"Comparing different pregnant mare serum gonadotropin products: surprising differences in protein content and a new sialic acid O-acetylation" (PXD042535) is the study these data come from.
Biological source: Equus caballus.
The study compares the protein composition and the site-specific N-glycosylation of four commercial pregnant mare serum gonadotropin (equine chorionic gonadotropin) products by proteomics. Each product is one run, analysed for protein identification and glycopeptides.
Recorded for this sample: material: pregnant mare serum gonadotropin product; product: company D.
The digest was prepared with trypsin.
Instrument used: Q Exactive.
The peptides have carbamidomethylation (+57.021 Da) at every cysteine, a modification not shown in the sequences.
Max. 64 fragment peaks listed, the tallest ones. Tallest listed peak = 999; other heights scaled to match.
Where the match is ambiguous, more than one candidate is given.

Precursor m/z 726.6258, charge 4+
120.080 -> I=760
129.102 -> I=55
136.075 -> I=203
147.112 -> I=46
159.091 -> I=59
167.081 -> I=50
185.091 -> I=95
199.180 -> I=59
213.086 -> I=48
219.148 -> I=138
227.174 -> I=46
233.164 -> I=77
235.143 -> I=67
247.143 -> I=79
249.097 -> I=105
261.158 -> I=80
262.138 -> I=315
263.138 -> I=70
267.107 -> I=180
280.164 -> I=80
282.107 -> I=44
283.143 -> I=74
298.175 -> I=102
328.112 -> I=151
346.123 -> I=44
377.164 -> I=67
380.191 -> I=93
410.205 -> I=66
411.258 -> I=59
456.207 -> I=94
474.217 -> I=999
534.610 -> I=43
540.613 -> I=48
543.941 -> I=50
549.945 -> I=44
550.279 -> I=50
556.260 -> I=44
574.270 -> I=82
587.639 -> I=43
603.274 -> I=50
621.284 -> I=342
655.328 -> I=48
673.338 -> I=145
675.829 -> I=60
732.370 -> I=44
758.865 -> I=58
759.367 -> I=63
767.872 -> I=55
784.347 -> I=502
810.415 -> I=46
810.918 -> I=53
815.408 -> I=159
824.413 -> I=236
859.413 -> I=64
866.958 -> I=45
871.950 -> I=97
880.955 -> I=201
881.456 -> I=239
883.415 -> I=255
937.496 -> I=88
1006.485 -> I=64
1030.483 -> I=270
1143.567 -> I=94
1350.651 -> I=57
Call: EHIGHVWFTKDPSIILFVYFPDDK
Confidence: 99%
Formula: C141H199N31O36 | Calculated mass: 2902.4694 Da | Cleavages seen: 18 of 23 | Observed mass: 2902.474 Da | Stretches of unproven order: E1-H2, G4-H5, T9-D11, P12-S13
What each peak is:
120.08 → imm F
129.10 → y1-H2O
136.08 → imm Y
147.11 → y1
159.09 → imm W
167.08 → int(PS-H2O)
185.09 → int(PS)
199.18 → int(II-CO)
213.09 → int(DP)
219.15 → int(FV-CO)
227.17 → int(II)
233.16 → int(LF-CO)
235.14 → int(VY-CO)
247.14 → int(FV)
249.10 → b2-H2O
261.16 → int(LF)
262.14 → y2
263.14 → int(VY)
267.11 → b2
280.16 → int(PSI-H2O)
298.18 → int(PSI)
328.11 → int(PDD)
377.16 → y3
380.19 → b3
410.21 → int(FVY)
411.26 → int(PSII)
456.21 → y4-H2O
474.22 → y4
549.95 → b14³⁺
550.28 → b14³⁺ M+1
556.26 → b5-H2O
574.27 → b5
587.64 → b15³⁺
603.27 → y5-H2O
621.28 → y5
655.33 → b6-H2O
673.34 → b6
675.83 → b11²⁺
758.87 → b13-H2O²⁺
759.37 → b13-H2O²⁺ M+1
767.87 → b13²⁺
784.35 → y6
815.41 → b14-H2O²⁺
824.41 → b14²⁺
859.41 → b7
871.95 → b15-H2O²⁺
880.96 → b15²⁺
881.46 → b22³⁺
883.42 → y7
937.50 → b16²⁺
1006.49 → b8
1030.48 → y8
1143.57 → y9
1350.65 → b11